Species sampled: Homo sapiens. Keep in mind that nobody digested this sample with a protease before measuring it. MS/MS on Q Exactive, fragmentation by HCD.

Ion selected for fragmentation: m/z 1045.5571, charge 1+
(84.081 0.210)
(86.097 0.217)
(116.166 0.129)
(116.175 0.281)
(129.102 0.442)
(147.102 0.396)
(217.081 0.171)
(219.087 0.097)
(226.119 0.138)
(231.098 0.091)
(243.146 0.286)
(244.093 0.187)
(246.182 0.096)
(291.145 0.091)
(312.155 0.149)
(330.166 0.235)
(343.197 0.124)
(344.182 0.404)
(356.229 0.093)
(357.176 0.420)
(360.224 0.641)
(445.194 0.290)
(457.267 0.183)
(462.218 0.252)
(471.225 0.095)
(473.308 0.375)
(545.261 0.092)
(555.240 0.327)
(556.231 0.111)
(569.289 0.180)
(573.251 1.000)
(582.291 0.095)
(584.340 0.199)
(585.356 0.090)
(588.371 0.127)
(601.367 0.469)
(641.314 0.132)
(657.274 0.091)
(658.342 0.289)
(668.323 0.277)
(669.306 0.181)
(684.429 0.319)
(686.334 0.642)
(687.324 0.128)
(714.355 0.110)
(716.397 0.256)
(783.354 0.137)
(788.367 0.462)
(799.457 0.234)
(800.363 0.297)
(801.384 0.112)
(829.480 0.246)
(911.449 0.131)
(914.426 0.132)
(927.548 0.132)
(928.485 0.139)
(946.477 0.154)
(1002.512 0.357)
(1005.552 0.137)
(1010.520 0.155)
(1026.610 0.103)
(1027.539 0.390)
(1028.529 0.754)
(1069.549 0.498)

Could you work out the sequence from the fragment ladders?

The precursor at m/z 1045.5571 with charge 1+ has a neutral mass of 1044.550 Da.

Start at 19.018 (water plus a proton) and follow the y series from the C-terminus:
y2 246.182: +227.164 = a gap (could be K + V, in either order)
y3 360.224: +114.042 = N
y4 473.308: +113.084 = L/I
y5 601.367: +128.059 = Q
y6 716.397: +115.030 = D
y7 829.480: +113.083 = L/I
MH+ - last y ion: 216.08 = a gap (could be C + L/I, or D + T, or E + S, in either order)

b ladder (N-terminus first), start = proton (1.007):
b2 217.081: +216.074 = a gap (could be C + L/I, or D + T, or E + S, in either order)
b3 330.166: +113.085 = L/I
b4 445.194: +115.028 = D
b5 573.251: +128.057 = Q
b6 686.334: +113.083 = L/I
b8 928.485: +242.151 = a gap (could be K + N, in either order)
Going from the last b ion to the whole peptide (MH+ minus water): 99.06 = V

b 928.485 plus y 246.182 differs from the neutral mass plus two protons by 128.10 = K

The steps fix [216.074 Da]LDQLNKV, where a mass stands for residues that they leave open. Mass does not tell L from I, so L stands for either.

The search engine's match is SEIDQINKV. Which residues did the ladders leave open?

The gap of 216.074 is SE, calculated 216.075.
Whole peptide: calculated 1044.545 Da, measured 1044.550.

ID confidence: very high, 99%
What each peak is:
imm(K-17) 84.081
imm(L/I) 86.097
b2 217.081
internal NK 243.146
internal DQ 244.093
y2 246.182
b3 330.166
internal INK 356.229
internal IDQ 357.176
y3 360.224
b4 445.194
y4 473.308
b5-18 555.240
b5-17 556.231
b5 573.251
y5-17 584.340
y5 601.367
a6 658.342
b6-18 668.323
b6-17 669.306
b6 686.334
y6 716.397
b7-17 783.354
y7 829.480
b8-17 911.449
b8 928.485
precursor-18 1027.539
precursor-17 1028.529